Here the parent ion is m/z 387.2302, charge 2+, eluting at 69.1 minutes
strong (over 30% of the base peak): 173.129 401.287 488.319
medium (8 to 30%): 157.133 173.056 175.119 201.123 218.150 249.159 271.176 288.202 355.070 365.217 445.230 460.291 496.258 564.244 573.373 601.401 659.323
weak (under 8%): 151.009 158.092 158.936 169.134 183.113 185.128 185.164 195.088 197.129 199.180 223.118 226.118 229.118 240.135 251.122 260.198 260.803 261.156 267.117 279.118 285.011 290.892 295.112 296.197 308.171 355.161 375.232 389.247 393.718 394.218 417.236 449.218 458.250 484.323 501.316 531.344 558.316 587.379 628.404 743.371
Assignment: GDLSLLR (0.99)
PTMs: none | Elemental formula: C33H60N10O11 | Precursor mass error: +2.0 ppm | Share of listed intensity explained: 52% | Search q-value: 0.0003 | Observed mass: 772.446 Da | Order taken from the database: G1-D2
Ion assignments:
175.119	y1
288.202	y2
401.287	y3
488.319	y4
601.401	y5
173.056	b2
158.092	y1-NH3
271.176	y2-NH3
355.161	b4-H2O
173.129	internal LS-CO
183.113	internal LS-H2O
201.123	internal LS
229.118	internal DL

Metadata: Taxon: Aquifex aeolicus. Sample details: strain: VF5; material: cells; medium: SME mineral medium with thiosulfate under H2/CO2; time: late exponential phase; extract: total protein extract (5% SDS), S-Trap digestion. Protease: trypsin. Instrument: Q Exactive (fragmentation by HCD).